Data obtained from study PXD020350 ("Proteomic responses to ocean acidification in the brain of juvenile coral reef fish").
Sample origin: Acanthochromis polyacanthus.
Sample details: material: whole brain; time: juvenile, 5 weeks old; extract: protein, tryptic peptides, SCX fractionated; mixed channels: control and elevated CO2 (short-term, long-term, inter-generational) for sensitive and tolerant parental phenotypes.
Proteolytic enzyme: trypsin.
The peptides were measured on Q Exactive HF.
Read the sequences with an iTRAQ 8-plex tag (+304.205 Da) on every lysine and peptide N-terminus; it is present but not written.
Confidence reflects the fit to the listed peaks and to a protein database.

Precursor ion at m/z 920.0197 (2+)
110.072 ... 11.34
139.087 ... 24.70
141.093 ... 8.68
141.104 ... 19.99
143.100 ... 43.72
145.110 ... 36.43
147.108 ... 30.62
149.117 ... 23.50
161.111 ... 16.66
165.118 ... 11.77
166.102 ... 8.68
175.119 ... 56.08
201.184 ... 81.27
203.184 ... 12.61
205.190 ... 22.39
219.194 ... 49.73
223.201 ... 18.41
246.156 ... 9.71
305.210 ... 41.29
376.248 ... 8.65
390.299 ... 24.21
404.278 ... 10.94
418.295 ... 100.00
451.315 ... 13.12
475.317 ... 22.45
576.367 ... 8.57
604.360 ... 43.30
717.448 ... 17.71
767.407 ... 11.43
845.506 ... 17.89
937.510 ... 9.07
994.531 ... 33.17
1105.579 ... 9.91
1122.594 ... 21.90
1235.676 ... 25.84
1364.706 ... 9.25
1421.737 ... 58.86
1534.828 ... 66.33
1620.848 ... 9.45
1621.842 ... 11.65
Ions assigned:
175.119  y1
246.156  y2
305.210  tag ion
390.299  a1
418.295  b1
475.317  b2
576.367  a3
604.360  b3
717.448  b4
767.407  y7
845.506  b5
937.510  y9
994.531  y10
1105.579  y11-NH3
1122.594  y11
1235.676  y12
1364.706  y13
1421.737  y14
Best hit: LGELQGGLTSFSVAR (99%)
Modifications: only the fixed ones | Monoisotopic mass: 1838.0205 Da | Mass error: +2.4 ppm | Share of listed intensity explained: 49% | Cleavages seen: 9 of 14 | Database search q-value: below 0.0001